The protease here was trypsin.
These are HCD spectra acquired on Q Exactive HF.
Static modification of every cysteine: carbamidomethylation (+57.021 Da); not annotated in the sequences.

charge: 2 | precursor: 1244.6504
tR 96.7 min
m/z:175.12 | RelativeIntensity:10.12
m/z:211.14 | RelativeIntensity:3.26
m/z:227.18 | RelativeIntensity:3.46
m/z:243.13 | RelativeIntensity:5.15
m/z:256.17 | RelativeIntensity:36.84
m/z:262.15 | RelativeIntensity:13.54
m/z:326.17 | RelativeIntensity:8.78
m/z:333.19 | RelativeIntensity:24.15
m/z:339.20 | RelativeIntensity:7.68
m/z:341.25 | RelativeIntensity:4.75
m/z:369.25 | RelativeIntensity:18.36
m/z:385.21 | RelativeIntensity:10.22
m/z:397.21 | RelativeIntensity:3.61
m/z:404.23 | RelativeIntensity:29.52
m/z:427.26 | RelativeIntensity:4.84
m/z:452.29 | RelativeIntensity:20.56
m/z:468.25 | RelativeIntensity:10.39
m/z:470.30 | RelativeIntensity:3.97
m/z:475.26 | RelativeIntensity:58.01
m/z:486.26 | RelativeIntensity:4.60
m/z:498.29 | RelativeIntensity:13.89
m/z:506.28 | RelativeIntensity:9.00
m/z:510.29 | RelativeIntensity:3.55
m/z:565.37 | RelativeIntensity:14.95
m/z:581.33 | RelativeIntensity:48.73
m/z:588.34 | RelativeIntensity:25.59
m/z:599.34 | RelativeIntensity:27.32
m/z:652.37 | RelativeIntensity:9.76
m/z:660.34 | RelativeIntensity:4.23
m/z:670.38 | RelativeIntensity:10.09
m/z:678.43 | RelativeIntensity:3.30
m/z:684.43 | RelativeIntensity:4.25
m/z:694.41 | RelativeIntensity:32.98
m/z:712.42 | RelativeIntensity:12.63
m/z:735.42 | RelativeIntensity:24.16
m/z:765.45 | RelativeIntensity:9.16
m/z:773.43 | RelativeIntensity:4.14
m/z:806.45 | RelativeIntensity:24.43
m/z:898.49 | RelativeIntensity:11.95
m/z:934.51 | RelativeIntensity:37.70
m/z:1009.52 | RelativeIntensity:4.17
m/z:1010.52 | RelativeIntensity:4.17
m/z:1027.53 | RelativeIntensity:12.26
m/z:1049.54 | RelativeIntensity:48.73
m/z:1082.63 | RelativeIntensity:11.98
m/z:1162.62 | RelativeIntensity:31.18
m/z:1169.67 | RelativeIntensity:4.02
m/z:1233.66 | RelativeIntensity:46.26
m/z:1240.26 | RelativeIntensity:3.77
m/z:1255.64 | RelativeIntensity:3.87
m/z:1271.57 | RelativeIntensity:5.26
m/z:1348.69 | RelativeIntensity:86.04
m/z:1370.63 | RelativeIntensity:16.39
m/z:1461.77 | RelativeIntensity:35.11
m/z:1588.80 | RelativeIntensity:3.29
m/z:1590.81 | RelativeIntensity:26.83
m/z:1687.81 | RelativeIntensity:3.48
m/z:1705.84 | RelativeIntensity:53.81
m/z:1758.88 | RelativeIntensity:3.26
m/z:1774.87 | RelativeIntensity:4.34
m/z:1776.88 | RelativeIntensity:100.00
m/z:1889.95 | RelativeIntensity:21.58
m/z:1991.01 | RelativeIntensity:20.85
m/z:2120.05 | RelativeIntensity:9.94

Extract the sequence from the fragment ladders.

Precursor record: m/z 1244.6504 | charge 2+ | neutral mass 2487.286 Da.

With water plus a proton (19.018) as the starting point, the y ladder from the C-terminus reads:
y1 175.12: +156.10 = R
y2 262.15: +87.03 = S
y3 333.19: +71.04 = A
y4 404.23: +71.04 = A
y5 475.26: +71.03 = A
y6 588.34: +113.08 = L/I
y7 735.42: +147.08 = F
y8 806.45: +71.03 = A
y9 934.51: +128.06 = Q
y10 1049.54: +115.03 = D
y11 1162.62: +113.08 = L/I
y12 1233.66: +71.04 = A
y13 1348.69: +115.03 = D
y14 1461.77: +113.08 = L/I
y15 1590.81: +129.04 = E
y16 1705.84: +115.03 = D
y17 1776.88: +71.04 = A
y18 1889.95: +113.07 = L/I
y19 1991.01: +101.06 = T
y20 2120.05: +129.04 = E
Mass difference, last y ion to MH+: 368.24 = residues left unassigned

The b-ion series, read from the N-terminus, with a start of 1.007 (one proton):
b(n) 256.17: +255.16 = a gap, perhaps R + V
b(n) 369.25: +113.08 = L/I
b(n) 498.29: +129.04 = E
b(n) 599.34: +101.05 = T
b(n) 712.42: +113.08 = L/I
b(n) 898.49: +186.07 = a gap, perhaps W, or A + D, or E + G
b(n) 1027.53: +129.04 = E
b(n) 1255.64: +228.11 = a gap, perhaps D + L/I, or E + V, or M + P

These steps get as far as [255.16 Da]LETLADELDALDQAFLAAASR, leaving the gaps open. Read L as L or I.

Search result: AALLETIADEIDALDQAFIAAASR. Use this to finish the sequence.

255.16 = AAL (calculated 255.158)
The whole peptide comes to 2487.286 Da, against 2487.286 measured.

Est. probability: 0.99
Assignments: 175.12 y1 | 262.15 y2 | 333.19 y3 | 404.23 y4 | 475.26 y5 | 588.34 y6 | 735.42 y7 | 806.45 y8 | 934.51 y9 | 1049.54 y10 | 1162.62 y11 | 1233.66 y12 | 1348.69 y13 | 1461.77 y14 | 1590.81 y15 | 1705.84 y16 | 1776.88 y17 | 1889.95 y18 | 1991.01 y19 | 2120.05 y20 | 256.17 b3 | 369.25 b4 | 498.29 b5 | 599.34 b6 | 712.42 b7 | 898.49 b9 | 1027.53 b10 | 1255.64 b12 | 1758.88 y17-H2O | 581.33 b6-H2O | 694.41 b7-H2O | 765.45 b8-H2O | 1009.52 b10-H2O | 341.25 a4 | 470.30 a5 | 684.43 a7 | 227.18 internal LL | 243.13 internal LE | 427.26 internal ALLE | 1010.52 b10-H2O iso1